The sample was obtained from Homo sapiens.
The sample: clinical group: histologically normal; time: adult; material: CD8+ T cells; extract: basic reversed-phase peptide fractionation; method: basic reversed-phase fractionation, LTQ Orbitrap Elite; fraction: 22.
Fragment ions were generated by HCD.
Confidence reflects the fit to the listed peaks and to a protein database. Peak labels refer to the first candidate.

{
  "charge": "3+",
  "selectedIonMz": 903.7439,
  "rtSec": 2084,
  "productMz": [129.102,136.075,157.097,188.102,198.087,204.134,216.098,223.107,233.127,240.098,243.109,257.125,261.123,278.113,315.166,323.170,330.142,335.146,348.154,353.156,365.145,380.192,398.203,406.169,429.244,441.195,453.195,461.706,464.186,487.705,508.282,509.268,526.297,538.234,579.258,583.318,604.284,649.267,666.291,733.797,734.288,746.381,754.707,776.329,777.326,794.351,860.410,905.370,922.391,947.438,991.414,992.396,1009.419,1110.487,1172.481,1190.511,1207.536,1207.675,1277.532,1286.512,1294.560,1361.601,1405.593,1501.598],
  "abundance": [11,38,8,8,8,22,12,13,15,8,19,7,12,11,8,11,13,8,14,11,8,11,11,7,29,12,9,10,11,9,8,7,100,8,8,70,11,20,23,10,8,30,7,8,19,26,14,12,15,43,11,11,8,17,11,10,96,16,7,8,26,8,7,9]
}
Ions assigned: 129.102: y1-H2O | 136.075: imm Y | 188.102: a2 | 198.087: b2-H2O | 204.134: y2 | 216.098: b2 | 233.127: int(PY-CO) | 243.109: int(NQ) | 257.125: int(QQ) | 261.123: int(PY) | 278.113: int(YN) | 315.166: y3-NH3 | 323.170: int(PPQ) | 330.142: int(NQS) | 335.146: b3-H2O | 348.154: int(SPY) | 353.156: b3 | 365.145: int(SYN) | 380.192: int(GPPQ) | 406.169: int(YNQ) | 429.244: y4 | 453.195: b8-NH3++ | 461.706: b8++ | 464.186: b4-NH3 | 509.268: y5-NH3 | 526.297: y5 | 538.234: b5 | 583.318: y6 | 604.284: y11++ | 649.267: b6-NH3 | 666.291: b6 | 746.381: y7 | 777.326: b7-NH3 | 794.351: b7
ID: QSHQGQQQSYNQSPYSNYGPPQGK selected as M+1
Assignment confidence: 90%
Modified residues: none
Theoretical neutral mass: 2707.2011 Da
Explained intensity: 59%
From protein: Interleukin enhancer-binding factor 3 (ILF3, Q12906)
Location: 750-773
Taxon: Homo sapiens
Precursor neutral mass: 2708.210 Da (M+1 peak)
Stretches of unproven order: Q1-S2, Q4-G5, S9-S13, P14-N17, P21-Q22, G23-K24